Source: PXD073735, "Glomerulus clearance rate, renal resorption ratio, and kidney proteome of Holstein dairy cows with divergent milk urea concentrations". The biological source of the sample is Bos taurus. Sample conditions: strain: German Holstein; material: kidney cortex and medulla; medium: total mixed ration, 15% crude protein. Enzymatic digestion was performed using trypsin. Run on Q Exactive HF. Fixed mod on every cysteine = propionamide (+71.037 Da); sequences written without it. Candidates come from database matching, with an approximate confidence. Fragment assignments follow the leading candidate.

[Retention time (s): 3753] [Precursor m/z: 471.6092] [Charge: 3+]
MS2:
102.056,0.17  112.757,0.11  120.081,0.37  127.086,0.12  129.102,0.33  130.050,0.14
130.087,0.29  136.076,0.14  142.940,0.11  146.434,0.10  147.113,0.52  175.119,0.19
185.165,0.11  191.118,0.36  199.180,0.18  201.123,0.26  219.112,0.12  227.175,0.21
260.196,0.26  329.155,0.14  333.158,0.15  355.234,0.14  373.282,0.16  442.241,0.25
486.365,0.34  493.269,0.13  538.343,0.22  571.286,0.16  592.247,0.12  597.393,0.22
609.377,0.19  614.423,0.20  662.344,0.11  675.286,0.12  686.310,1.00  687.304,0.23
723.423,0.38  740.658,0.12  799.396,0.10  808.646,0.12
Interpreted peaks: 102.056 (imm E); 129.102 (y1-H2O); 130.087 (y1-NH3); 147.113 (y1); 199.180 (int(IL-CO)); 227.175 (int(IL)); 260.196 (y2); 329.155 (b3); 355.234 (int(LQI)); 373.282 (y3); 442.241 (b4); 486.365 (y4); 571.286 (b5); 597.393 (y5-NH3); 614.423 (y5); 686.310 (b6); 799.396 (b7)
Sequence: GRDLEDLQILIK, 0.99
Chemical formula: C62H109N17O20
Monoisotopic mass: 1411.8035 Da
Bonds covered: 9 of 11
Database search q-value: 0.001
From protein: Aconitate hydratase, mitochondrial (ACO2, P20004)
Position in protein: 576-587
Precursor neutral mass: 1411.806 Da
Peptide ends: one end was not made by the enzyme
Order not shown by the fragments: G1-D3